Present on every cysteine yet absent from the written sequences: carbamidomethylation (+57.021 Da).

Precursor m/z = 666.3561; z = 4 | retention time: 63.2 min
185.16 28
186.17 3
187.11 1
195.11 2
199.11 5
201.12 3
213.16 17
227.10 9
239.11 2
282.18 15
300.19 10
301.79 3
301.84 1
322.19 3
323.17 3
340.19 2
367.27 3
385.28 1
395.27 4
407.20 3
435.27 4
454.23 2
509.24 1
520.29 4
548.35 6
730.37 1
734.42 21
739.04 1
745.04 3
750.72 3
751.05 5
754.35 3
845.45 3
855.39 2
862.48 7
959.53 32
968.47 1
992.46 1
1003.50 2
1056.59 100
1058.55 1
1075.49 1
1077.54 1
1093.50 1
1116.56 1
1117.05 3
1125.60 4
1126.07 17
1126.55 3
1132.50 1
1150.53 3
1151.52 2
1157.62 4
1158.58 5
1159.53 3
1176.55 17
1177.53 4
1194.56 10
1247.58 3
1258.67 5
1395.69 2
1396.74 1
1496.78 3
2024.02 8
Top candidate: LVSIPELNYHTHTTPPQGEILFR
Est. probability: 99%
Modified residues: none | Error: +1.4 ppm | Intensity explained: 68% | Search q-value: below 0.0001 | From protein: AMP-dependent synthetase/ligase domain-containing protein (SMACR_06345, A0A8S8ZZZ0) | Stretches of unproven order: L1-V2, P5-E6, L7-H10, T11-H12, G18-E19, F22-R23
Fragment assignments: y2+ 322.19 | y3+ 435.27 | y4+ 548.35 | y6+ 734.42 | y7+ 862.48 | y8+ 959.53 | y9+ 1056.59 | y10+ 1157.62 | y11+ 1258.67 | y13+ 1496.78 | y17+ 2024.02 | y19+++ 750.72 | b2+ 213.16 | b3+ 300.19 | y7-NH3+ 845.45 | y9-NH3++ 520.29 | y19-H2O++ 1116.56 | y19-NH3++ 1117.05 | b3-H2O+ 282.18 | b4-H2O+ 395.27 | int VS 187.11 | int PP 195.11 | int TP 199.11 | int SI 201.12 | int PE 227.10 | int HT 239.11 | int PPQ 323.17 | int IPE 340.19 | int PPQGE 509.24 | int PELNYH 754.35 | y19+++ isotope 751.05

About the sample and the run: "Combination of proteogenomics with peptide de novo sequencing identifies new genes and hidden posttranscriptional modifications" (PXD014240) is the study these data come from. The sample was sourced from Sordaria macrospora. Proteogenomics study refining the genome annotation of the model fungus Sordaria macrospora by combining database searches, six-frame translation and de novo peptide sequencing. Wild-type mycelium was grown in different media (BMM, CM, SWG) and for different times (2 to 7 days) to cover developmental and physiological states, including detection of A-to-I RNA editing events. The digest was prepared with trypsin.